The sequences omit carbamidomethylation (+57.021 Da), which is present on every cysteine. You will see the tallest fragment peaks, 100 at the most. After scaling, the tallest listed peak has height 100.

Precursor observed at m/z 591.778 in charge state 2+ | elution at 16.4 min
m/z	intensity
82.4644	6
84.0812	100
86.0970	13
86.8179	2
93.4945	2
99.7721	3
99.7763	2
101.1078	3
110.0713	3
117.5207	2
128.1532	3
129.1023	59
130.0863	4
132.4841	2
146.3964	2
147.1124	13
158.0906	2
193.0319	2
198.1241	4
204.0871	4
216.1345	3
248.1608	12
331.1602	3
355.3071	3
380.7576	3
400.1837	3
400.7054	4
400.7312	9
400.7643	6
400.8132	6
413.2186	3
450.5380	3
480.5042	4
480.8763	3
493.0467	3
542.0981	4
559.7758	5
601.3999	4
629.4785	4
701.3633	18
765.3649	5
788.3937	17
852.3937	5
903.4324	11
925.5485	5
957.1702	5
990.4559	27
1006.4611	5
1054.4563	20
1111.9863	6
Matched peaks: 147.1124 [y1+] | 248.1608 [y2+] | 765.3649 [y6+] | 852.3937 [y7+] | 1054.4563 [y9+] | 216.1345 [b2+] | 331.1602 [b3+] | 129.1023 [y1-H2O+] | 130.0863 [y1-NH3+] | 701.3633 [y6-CH4SO+] | 788.3937 [y7-CH4SO+] | 990.4559 [y9-CH4SO+] | 198.1241 [b2-H2O+] | 400.1837 [b4-H2O+] | 101.1078 [a1+] | 559.7758 [p-CH4SO++] | 84.0812 [immonium K-NH3] | 86.0970 [immonium L/I]
Peptide: KSDSPM[+15.9949]CITK 99%
Monoisotopic mass: 1181.5420 Da
Intensity explained: 71%
Backbone bonds with an ion: 6 of 9
Protein's organism: Schistosoma mansoni
Neutral mass: 1181.541 Da

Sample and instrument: Species of origin: Schistosoma mansoni. Sample conditions: material: esophageal fragment; time: adult, 45 days after mouse infection. Digest: trypsin.